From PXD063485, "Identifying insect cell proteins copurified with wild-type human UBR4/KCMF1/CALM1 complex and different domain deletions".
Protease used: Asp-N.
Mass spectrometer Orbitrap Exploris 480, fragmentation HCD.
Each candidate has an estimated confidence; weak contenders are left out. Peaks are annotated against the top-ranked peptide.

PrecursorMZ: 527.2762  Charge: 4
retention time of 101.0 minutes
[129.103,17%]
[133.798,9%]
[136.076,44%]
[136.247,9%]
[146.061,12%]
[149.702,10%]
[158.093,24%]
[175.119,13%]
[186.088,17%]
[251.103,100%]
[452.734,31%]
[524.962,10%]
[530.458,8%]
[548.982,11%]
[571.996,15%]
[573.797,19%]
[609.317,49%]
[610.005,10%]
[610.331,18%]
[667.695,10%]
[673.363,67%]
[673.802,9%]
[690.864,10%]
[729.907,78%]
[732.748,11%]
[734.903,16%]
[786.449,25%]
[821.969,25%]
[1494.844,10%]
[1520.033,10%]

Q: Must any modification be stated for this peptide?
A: Yes. Modification list: carbamidomethylation on C12.

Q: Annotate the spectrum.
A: 136.076 = Imm-Y, 158.093 = y_1-NH3, 175.119 = y_1, 186.088 = internal NA, 251.103 = a_2, 452.734 = y_6++, 571.996 = y_14+++, 573.797 = y_8++, 609.317 = y_9++, 610.005 = y_15+++, 673.363 = y_10++, 729.907 = y_11++, 786.449 = y_12++, 821.969 = y_13++

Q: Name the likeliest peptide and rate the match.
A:
1. DYNAAIIKALEC[Carbamidomethyl]RVWQR | very high

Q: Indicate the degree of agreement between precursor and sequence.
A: Theoretical m/z 527.2783; mass error -4.0 ppm.